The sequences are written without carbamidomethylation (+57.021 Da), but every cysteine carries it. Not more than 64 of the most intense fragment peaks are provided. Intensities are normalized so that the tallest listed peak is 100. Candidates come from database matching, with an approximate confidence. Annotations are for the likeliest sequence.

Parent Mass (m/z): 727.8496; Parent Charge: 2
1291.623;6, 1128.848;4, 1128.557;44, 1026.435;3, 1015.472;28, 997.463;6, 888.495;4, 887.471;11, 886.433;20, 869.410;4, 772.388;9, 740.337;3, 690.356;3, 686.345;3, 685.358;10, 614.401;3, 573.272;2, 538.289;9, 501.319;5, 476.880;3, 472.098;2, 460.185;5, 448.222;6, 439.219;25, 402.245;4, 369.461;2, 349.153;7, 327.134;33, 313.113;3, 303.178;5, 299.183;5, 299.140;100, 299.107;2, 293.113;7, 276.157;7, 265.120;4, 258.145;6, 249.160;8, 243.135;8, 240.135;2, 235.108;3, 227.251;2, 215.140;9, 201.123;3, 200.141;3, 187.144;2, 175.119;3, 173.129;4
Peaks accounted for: {"215.140": "int(LE-CO)", "235.108": "int(SF)", "243.135": "int(LE)", "258.145": "y2-H2O", "265.120": "int(YE-CO)", "276.157": "y2", "293.113": "int(YE)", "299.140": "a2", "327.134": "b2", "349.153": "int(NSF)", "439.219": "y3", "448.222": "int(NSFV)", "538.289": "y4", "685.358": "y5", "772.388": "y6", "869.410": "y7-NH3", "886.433": "y7", "997.463": "y8-H2O", "1015.472": "y8", "1128.557": "y9", "1291.623": "y10"}
Hits:
* YYLENSFVYEK [0.99]
Chemical formula: C70H95N13O21
Precursor error: +5.6 ppm
Bond coverage: 9 of 10

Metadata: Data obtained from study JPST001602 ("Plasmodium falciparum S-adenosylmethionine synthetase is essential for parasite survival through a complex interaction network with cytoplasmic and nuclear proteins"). Sample details: organism: Plasmodium falciparum; strain: NF54; extract: streptavidin pull-down of biotinylated proteins; method: nanoLC-MS/MS Orbitrap Exploris 480 DDA positive mode. The digesting enzyme was trypsin. Precursor fragmentation: HCD.